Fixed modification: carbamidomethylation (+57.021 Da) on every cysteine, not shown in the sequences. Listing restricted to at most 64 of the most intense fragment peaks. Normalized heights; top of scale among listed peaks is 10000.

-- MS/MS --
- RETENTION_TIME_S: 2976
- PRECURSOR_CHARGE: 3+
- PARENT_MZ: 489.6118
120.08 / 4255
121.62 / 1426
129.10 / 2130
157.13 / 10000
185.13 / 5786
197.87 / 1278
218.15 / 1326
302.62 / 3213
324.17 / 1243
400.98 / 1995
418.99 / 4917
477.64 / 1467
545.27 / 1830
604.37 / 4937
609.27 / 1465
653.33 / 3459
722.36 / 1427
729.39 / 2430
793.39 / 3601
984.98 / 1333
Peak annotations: y1-18 129.10 | y2 218.15 | b3 324.17 | y6 604.37 | b6 653.33
What it could be: {"VSHITDPISSLVAK": "very likely, 90%"}

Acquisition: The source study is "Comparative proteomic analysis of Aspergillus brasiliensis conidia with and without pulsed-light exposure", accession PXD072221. The biological source of the sample is Aspergillus brasiliensis CBS 101740. The sample: strain: CBS 101740; material: conidia; treatment: untreated control; dose: 0 J/cm2. Proteolytic enzyme: trypsin. These spectra were measured on Q Exactive HF.